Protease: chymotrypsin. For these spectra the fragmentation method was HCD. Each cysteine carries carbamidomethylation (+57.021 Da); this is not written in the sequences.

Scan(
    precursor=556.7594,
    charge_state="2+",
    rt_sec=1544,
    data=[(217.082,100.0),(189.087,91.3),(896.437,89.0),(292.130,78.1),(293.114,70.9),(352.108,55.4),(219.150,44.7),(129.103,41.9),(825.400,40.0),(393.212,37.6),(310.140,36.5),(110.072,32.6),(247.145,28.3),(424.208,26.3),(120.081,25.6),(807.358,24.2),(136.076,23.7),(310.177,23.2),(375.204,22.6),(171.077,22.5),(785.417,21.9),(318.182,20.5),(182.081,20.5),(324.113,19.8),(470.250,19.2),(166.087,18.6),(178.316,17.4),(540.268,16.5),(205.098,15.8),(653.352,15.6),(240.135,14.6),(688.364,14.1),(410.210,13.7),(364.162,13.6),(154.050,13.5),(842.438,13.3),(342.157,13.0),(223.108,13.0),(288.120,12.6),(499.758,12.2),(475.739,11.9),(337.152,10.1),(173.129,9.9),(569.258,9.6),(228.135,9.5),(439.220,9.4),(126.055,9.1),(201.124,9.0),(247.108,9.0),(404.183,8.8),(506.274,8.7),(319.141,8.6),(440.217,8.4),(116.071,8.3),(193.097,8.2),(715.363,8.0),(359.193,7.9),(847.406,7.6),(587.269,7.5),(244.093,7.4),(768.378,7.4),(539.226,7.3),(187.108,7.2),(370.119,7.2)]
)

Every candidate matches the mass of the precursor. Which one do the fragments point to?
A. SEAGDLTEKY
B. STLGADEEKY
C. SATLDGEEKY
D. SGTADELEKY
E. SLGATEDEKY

Option: A; peptide: SEAGDLTEKY. For the b and y ions, the match counts are 10 for A, 5 for B, 3 for C, 3 for D and 4 for E.

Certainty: 0.99
Fragment matches: y1 at 182.081, y2 at 310.177, y3 at 439.220, y4 at 540.268, y5 at 653.352, y6 at 768.378, y7 at 825.400, y8 at 896.437, b2 at 217.082, b3 at 288.120, a2 at 189.087, internal AGD at 244.093, internal TEK at 359.193, imm. Y at 136.076